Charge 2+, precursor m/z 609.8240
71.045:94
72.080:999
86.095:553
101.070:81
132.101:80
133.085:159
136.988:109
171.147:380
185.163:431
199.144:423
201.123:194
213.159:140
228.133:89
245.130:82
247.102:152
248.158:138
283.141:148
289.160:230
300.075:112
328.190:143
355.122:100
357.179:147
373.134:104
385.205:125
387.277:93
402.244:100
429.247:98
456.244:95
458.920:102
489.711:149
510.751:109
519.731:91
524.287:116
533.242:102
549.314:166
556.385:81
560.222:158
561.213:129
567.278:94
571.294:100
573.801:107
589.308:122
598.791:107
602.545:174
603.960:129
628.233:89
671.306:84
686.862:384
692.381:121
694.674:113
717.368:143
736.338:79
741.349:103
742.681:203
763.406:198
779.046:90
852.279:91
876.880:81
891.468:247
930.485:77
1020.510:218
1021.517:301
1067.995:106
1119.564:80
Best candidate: VVEGADVFLGGR
Certainty: 90%
Other possibilities: nothing close
Chemical formula: C54H87N15O17
Mass error: -5.7 ppm
Cleavages seen: 8 of 11
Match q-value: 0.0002
Measured neutral mass: 1217.633 Da
Residues the ladder does not order: D6-V7, G10-R12
Fragment matches:
289.160: y3
402.244: y4
549.314: y5
763.406: y7
891.468: y9
1020.510: y10
510.751: y10++
1119.564: y11
199.144: b2
328.190: b3
385.205: b4
456.244: b5
930.485: b9
171.147: a2
228.133: LGG internal
373.134: EGAD internal
72.080: immonium V
86.095: immonium L/I

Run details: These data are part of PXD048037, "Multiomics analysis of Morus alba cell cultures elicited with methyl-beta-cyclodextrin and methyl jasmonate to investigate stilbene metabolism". Source organism: Morus alba. Morus alba cell suspension cultures were elicited with methyl-beta-cyclodextrin plus methyl jasmonate to study stilbene biosynthesis. Elicited and control cultures were sampled over a time course, and label-free proteomics was run at 24, 48 and 72 hours alongside RNA-seq used to reannotate the genome. Sample details: material: suspension culture cells; extract: total protein, phenol extraction, tryptic digest; time: 72 h. The protein sample was treated with trypsin for digestion. Fragment spectra were generated by CID and measured on 6550 iFunnel Q-TOF LC/MS.